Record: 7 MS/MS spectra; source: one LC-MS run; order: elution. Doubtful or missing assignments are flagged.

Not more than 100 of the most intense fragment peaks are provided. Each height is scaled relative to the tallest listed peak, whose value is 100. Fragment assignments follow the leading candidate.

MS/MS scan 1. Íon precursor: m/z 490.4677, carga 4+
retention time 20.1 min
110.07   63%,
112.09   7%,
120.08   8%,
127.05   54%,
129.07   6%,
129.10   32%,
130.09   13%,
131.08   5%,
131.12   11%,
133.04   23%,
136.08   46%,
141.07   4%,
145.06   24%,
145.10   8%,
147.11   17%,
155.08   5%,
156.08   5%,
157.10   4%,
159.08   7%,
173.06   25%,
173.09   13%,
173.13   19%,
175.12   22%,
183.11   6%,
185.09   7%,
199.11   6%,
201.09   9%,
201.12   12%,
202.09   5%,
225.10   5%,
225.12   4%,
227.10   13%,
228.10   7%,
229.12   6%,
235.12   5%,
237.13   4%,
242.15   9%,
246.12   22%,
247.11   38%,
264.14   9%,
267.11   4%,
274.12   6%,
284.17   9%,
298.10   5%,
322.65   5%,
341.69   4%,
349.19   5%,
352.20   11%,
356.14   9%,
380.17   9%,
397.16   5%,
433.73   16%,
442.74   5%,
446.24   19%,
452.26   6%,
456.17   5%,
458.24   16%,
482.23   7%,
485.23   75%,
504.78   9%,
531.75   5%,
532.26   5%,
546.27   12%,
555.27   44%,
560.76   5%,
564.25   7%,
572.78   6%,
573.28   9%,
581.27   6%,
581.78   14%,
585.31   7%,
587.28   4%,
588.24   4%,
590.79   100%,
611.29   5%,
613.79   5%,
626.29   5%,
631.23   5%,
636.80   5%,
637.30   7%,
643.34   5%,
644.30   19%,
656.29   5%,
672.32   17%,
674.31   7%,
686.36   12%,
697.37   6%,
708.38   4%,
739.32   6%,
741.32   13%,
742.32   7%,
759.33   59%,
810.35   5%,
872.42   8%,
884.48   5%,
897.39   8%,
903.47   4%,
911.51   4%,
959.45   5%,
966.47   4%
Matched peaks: y1 +K at 147.11, y2 +H at 284.17, y4 +SS at 458.24, y5 +E at 587.28, y6 +G at 644.30, y6++ at 322.65, y7 +D at 759.33, y7++ at 380.17, y8 +L at 872.42, y9 +S at 959.45, b2 +GD at 173.06, y1-H2O at 129.10, y1-NH3 at 130.09, y6-H2O at 626.29, y7-H2O at 741.32, b15-H2O++ at 742.32, a2 at 145.06, int(C[Carbamidomethyl]HV) at 397.16, int(GTC[Carbamidomethyl]H) at 456.17, imm(H) at 110.07, imm(C(cam)) at 133.04
ID: GDGTC[Carbamidomethyl]HVTTASLDGESSHK, probability 99%
Mods: carbamidomethylation on C5; Molecular formula: C77H123N25O33S; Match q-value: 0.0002

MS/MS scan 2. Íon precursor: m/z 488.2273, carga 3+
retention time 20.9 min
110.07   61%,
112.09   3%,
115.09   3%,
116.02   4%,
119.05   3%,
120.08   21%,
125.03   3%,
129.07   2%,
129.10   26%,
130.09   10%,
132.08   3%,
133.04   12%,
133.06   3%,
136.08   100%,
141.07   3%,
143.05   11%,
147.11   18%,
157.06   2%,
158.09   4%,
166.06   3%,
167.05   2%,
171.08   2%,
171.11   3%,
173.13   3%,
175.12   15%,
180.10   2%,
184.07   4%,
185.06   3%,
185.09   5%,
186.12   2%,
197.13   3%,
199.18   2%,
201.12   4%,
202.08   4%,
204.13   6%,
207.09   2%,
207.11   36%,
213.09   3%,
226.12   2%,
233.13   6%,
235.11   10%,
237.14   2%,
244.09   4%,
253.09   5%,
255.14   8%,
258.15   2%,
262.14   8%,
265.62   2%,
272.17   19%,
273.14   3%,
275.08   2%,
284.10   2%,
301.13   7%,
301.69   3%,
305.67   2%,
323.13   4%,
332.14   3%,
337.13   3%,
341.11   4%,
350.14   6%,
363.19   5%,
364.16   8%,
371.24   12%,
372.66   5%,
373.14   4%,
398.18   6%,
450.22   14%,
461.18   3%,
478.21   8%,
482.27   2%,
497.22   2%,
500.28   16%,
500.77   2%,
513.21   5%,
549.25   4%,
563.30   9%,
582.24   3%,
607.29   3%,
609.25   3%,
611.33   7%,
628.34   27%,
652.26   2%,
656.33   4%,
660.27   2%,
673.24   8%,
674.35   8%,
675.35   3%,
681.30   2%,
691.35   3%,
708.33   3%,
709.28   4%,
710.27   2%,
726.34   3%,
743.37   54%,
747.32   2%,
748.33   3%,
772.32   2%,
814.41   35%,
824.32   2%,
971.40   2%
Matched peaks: y1 +K at 147.11, y2 +D at 262.14, y3 +T at 363.19, y4 +S at 450.22, y5 +L at 563.30, y6 +Q at 691.35, b3 +IM[Oxidation]H at 398.18, b4 +D at 513.21, b5 +C[Carbamidomethyl] at 673.24, b5++ at 337.13, b6 +V at 772.32, y1-H2O at 129.10, y1-NH3 at 130.09, b2-CH4SO at 197.13, a2 at 233.13, imm(H) at 110.07, imm(C(cam)) at 133.04
ID: IM[Oxidation]HDC[Carbamidomethyl]VQLSTDK, probability 99%
Mods: oxidation on M2 and carbamidomethylation on C5; Molecular formula: C59H99N17O22S2; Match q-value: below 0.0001
Apparently also in the isolation window: NDPYHPDHFNC[Carbamidomethyl]ANC[Carbamidomethyl]GK (4+, m/z 487.20): y2 at 204.13, y3 at 364.16, y4 at 478.21, y5 at 549.25, y6 at 709.28

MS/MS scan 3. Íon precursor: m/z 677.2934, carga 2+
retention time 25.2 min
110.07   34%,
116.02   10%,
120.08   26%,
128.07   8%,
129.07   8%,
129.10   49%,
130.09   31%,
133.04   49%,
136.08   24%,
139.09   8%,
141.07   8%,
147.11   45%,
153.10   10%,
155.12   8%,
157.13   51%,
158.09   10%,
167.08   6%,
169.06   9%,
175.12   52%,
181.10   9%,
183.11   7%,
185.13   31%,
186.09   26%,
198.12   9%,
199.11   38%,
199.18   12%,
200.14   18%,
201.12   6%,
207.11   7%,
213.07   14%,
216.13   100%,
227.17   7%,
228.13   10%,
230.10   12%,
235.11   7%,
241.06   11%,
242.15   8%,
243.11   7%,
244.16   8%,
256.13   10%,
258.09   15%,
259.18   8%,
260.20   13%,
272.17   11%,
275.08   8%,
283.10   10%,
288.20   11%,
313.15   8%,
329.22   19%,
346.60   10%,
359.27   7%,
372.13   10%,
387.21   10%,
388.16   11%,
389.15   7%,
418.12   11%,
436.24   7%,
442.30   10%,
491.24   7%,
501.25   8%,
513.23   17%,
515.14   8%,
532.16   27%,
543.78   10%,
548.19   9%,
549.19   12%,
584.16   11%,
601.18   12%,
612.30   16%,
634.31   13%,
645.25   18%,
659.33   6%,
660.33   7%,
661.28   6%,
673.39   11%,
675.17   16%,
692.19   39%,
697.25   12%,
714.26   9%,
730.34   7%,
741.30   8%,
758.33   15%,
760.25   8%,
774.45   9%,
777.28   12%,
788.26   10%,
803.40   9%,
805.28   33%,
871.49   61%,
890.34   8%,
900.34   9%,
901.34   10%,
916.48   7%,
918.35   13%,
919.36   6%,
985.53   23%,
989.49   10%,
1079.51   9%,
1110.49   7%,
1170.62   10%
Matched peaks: no ion series assigned
ID: no reliable match

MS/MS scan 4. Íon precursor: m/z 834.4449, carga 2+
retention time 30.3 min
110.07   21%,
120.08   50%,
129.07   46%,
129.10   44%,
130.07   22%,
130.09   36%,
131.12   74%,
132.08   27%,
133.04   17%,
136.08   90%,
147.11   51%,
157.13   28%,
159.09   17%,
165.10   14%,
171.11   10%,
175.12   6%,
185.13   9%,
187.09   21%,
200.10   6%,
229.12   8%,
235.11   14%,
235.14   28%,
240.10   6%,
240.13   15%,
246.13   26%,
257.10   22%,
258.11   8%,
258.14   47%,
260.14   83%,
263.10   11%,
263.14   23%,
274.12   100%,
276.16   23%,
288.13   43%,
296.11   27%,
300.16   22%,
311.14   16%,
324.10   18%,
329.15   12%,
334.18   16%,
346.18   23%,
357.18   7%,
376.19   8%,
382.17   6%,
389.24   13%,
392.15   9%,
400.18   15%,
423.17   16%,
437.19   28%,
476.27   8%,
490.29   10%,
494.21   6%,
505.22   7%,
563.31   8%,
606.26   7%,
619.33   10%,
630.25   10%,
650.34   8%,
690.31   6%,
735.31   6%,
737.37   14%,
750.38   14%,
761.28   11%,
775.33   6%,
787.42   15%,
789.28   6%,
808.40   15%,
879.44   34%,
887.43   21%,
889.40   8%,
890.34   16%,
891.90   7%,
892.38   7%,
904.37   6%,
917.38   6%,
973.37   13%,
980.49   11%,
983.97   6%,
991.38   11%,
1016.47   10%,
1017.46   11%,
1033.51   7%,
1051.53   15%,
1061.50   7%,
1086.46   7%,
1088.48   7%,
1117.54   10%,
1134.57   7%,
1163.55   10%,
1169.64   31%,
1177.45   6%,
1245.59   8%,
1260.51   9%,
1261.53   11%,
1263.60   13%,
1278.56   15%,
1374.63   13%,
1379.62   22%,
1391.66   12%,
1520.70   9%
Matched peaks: no ion series assigned
ID: unknown
A peptide near this m/z would explain some peaks: TWTDFEHMETIEK (2+, m/z 833.87): y1 at 147.11, b2 at 288.13, y3 at 389.24, y4 at 490.29, y5 at 619.33, y6 at 750.38, y7 at 887.43, b7 at 917.38, y8 at 1016.47, y9 at 1163.55, y10 at 1278.56, y11 at 1379.62

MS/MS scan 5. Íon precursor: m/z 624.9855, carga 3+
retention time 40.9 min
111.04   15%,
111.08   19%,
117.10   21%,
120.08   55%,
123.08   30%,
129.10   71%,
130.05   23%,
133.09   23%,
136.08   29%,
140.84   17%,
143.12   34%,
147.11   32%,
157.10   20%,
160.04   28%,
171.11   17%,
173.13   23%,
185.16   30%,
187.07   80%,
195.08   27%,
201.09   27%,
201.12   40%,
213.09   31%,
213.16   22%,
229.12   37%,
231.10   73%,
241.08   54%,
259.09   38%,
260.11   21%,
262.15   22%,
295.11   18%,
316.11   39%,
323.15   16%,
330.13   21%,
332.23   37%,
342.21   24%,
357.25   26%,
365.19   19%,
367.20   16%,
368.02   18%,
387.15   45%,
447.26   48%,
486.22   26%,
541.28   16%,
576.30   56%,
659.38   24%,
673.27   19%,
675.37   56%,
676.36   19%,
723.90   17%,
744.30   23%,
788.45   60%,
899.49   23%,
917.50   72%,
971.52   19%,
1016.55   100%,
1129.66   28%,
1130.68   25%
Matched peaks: no ion series assigned
ID: no peptide assigned

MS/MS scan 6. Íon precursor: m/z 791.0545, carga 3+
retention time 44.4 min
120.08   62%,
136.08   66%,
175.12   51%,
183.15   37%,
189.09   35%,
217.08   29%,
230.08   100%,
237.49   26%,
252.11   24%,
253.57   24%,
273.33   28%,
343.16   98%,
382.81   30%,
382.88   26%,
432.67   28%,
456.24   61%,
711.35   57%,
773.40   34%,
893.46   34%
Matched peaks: no ion series assigned
ID: not identified

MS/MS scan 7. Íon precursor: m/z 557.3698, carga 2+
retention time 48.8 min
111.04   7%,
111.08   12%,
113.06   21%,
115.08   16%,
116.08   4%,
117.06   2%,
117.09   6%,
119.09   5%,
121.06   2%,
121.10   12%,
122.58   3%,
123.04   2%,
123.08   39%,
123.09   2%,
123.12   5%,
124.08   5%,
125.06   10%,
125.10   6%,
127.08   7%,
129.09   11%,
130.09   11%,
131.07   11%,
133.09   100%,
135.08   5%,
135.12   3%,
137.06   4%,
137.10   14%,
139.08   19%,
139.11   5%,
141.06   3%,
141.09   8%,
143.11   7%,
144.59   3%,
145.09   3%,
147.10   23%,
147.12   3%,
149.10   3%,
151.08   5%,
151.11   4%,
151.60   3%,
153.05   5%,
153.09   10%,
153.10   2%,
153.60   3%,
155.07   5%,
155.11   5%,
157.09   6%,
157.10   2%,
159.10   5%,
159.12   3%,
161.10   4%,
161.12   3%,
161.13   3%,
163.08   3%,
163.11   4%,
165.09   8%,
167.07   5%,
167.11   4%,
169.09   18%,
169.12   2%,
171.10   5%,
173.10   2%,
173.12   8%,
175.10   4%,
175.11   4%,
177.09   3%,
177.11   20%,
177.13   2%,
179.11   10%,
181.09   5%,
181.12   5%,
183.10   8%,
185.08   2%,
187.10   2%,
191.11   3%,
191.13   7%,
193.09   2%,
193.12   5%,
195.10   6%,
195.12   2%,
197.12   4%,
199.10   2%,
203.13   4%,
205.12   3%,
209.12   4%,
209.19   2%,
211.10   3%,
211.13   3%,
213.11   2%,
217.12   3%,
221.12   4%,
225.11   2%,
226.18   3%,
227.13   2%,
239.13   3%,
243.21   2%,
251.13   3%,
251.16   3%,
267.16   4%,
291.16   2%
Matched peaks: no ion series assigned
ID: none found

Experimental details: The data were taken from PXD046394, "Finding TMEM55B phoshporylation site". The sample was sourced from Homo sapiens. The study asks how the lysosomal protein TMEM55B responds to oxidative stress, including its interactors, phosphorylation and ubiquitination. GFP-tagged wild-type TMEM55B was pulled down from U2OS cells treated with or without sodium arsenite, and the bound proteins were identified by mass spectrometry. Sample conditions: strain: U2OS; material: cells; genotype: TMEM55B wild type-GFP expression (adenovirus); treatment: sodium arsenite; dose: 300 µM; time: 2 h; extract: GFP pull-down, gel band, chymotrypsin digest. Fragment spectra were generated by HCD and measured on Orbitrap Fusion Lumos.